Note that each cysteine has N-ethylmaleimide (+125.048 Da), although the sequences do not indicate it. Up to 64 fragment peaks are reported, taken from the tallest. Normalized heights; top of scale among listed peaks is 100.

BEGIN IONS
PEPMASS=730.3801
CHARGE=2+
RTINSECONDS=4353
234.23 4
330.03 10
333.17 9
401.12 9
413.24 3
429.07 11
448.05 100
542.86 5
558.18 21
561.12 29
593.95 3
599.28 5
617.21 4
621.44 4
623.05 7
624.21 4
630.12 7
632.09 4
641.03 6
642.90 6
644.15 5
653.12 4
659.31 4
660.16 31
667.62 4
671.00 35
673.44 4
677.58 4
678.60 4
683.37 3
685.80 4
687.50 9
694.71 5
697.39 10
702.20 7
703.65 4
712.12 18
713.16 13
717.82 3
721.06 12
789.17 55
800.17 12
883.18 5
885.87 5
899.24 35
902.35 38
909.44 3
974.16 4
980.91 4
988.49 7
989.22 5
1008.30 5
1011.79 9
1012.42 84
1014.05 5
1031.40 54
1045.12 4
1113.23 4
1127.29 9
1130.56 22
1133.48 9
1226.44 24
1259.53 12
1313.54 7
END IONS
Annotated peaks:
- y3 +VSK, 333.17
- y4 +D, 448.05
- y5 +L, 561.12
- y6 +V, 660.16
- y7 +E, 789.17
- y8 +I, 902.35
- y9 +E, 1031.40
- y10 +V, 1130.56
- y11 +E, 1259.53
- y11^2, 630.12
- y12^2 +E, 694.71
- b3 +AEE, 330.03
- b4 +V, 429.07
- b5 +E, 558.18
- b6 +I, 671.00
- b7 +E, 800.17
- b8 +V, 899.24
- b9 +L, 1012.42
- b10 +D, 1127.29
- b11 +V, 1226.44
- b12 +S, 1313.54
- b6-H2O, 653.12
- a4, 401.12
- parent-H2O^2, 721.06
Best candidate: AEEVEIEVLDVSK, probability 99%
PTMs: none | Chemical formula: C63H106N14O25 | Theoretical neutral mass: 1458.7454 Da | Order taken from the database: none

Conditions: The peptides result from digestion with trypsin. Mass spectrometer Orbitrap Fusion Lumos, fragmentation CID. Low-resolution MS/MS; allow 0.5 m/z on fragment masses.